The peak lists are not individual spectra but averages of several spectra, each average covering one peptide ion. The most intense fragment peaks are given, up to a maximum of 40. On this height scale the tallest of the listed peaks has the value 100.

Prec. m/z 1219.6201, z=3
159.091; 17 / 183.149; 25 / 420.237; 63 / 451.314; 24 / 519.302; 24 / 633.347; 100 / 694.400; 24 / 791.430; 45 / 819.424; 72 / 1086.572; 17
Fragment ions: y1+ = 451.314, y4+ = 694.400, b1+ = 420.237, b2+ = 519.302, b3+ = 633.347, b4+ = 819.424, b7+ = 1086.572, a4+ = 791.430, W immonium = 159.091
Call: (+304.21)-DVNWPLGWPIGGFPGPQGPYYC(+57.02)SIGADK(+304.21) (confidence 0.90)
Mods: an iTRAQ 8-plex tag on the N-terminus, carbamidomethylation on C22 and an iTRAQ 8-plex tag on K28
Elemental formula: C157[13C]14H246N40[15N]2O45S
Calculated mass: 3655.8383 Da
Explained intensity: 94%
Bond coverage: 7 of 27

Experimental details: Species: Arabidopsis thaliana. Ion dissociation was performed by HCD.